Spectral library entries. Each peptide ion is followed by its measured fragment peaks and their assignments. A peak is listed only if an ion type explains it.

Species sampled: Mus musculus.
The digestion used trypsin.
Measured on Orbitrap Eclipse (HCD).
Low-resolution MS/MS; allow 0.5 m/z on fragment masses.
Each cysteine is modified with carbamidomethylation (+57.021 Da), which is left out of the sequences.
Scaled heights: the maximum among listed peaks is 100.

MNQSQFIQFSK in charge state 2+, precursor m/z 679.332
(216.1,11) y2-H2O;
(218.1,11) a2;
(229.1,17) b2-NH3;
(234.1,27) y2;
(246.0,32) b2;
(357.2,15) b3-NH3;
(374.1,12) b3;
(381.2,35) y3;
(509.3,45) y4;
(556.7,18) y9^2;
(622.3,53) y5;
(670.5,50) precursor-H2O^2;
(769.3,46) y6;
(832.4,18) b7-NH3;
(880.4,19) y7-NH3;
(897.4,25) y7;
(984.6,100) y8
Conf.: almost certain

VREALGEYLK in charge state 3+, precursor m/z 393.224
(228.1,20) a2;
(260.1,36) y2;
(357.2,37) a3;
(385.1,49) b3;
(423.4,39) y3;
(428.3,49) a4;
(456.3,100) b4;
(457.3,20) b4+i;
(609.3,75) y5;
(626.5,13) b6
Conf.: almost certain